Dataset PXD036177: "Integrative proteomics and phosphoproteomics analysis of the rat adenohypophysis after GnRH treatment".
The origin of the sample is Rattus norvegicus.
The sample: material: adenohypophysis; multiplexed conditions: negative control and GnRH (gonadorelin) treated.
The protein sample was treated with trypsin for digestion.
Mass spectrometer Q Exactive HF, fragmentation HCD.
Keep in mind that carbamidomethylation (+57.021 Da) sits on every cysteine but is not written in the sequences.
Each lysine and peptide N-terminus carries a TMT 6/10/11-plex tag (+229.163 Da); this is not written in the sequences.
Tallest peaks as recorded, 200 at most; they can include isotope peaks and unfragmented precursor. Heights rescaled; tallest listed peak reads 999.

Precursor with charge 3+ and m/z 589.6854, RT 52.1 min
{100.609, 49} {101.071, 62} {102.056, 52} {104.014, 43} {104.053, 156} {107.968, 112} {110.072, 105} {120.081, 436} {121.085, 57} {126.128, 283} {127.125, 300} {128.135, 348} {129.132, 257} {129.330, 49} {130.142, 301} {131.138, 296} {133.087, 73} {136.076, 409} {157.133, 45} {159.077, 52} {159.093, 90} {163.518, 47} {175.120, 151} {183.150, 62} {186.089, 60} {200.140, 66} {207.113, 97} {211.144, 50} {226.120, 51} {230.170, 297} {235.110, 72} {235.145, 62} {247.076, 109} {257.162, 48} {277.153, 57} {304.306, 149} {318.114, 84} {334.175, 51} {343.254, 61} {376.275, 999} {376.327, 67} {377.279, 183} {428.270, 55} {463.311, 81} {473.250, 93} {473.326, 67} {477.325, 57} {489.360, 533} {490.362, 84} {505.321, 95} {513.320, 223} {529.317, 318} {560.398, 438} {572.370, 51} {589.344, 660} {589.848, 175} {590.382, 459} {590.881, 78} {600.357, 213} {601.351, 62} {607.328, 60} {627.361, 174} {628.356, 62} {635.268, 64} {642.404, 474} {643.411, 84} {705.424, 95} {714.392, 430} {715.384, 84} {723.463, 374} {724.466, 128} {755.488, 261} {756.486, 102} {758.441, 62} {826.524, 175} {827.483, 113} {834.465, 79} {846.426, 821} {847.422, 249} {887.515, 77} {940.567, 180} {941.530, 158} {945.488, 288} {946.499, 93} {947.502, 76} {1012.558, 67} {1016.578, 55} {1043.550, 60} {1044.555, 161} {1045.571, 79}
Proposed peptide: LGEILANLSNPQLR, probability 99%
Modifications: only the fixed ones
Elemental formula: C75[13C]4H136N21[15N]O23
Monoisotopic mass: 1766.0253 Da
Error: +5.1 ppm
Bonds covered: 10 of 13
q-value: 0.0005
Neutral mass: 1766.034 Da
Labelled peaks: 101.071 Q immonium, 102.056 E immonium, 126.128 reporter, 127.125 reporter, 128.135 reporter, 129.132 reporter, 130.142 reporter, 131.138 reporter, 175.120 y_1, 230.170 intact tag, 257.162 y_4^2, 343.254 b_1, 513.320 y_4, 529.317 b_3, 627.361 y_5, 642.404 b_4, 643.411 b_4 M+1, 714.392 y_6, 755.488 b_5, 756.486 b_5 M+1, 826.524 b_6, 827.483 y_7, 940.567 b_7, 941.530 y_8, 1012.558 y_9